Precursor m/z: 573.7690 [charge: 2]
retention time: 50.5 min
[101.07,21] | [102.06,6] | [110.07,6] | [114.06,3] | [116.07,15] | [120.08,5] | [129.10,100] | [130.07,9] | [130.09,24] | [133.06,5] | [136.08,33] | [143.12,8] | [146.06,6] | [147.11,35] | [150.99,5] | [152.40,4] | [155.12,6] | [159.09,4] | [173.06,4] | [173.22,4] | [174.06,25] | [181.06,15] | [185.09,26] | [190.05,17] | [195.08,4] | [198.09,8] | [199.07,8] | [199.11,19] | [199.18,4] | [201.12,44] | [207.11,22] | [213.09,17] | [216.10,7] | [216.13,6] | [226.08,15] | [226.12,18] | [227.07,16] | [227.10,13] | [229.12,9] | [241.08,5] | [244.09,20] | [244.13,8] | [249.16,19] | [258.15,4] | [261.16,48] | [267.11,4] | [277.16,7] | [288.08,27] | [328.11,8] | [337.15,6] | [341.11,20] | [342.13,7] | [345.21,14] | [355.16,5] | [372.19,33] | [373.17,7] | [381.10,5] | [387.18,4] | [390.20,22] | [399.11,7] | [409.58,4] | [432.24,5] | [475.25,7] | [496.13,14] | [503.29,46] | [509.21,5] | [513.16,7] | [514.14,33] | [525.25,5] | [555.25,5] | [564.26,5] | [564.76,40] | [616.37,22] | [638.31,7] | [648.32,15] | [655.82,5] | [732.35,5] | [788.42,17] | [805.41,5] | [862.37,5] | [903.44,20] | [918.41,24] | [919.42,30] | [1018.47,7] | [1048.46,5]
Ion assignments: [(101.07, "a1"), (102.06, "immonium E"), (129.10, "y1-H2O"), (130.09, "y1-NH3"), (147.11, "y1"), (216.10, "a2"), (226.08, "b2-H2O"), (227.07, "b2-NH3"), (244.09, "b2"), (244.13, "y2-NH3"), (261.16, "y2"), (288.08, "DN(deam)G internal"), (341.11, "b3-H2O"), (372.19, "y3-H2O"), (373.17, "y3-NH3"), (390.20, "y3"), (399.11, "b4-NH3"), (503.29, "y4"), (513.16, "b5-H2O"), (514.14, "b5-NH3"), (564.76, "prec-H2O++"), (616.37, "y5"), (788.42, "y7"), (903.44, "y8"), (1018.47, "y9")]
Possible peptides:
* QDN(deam)GDLLENK: secure
Molecular formula: C46H75N13O21 | Theoretical neutral mass: 1145.5200 Da | Explained intensity: 50% | Cleavages seen: 8 of 9 | Protein match: Autophagy-related protein 2 homolog B (ATG2B, Q96BY7) | Residues: 1071-1080

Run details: The sample material stems from Homo sapiens. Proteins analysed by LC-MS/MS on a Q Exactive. Sample details: method: Q Exactive, LC-MS/MS. The peptides result from digestion with trypsin. Fragmentation mode: HCD.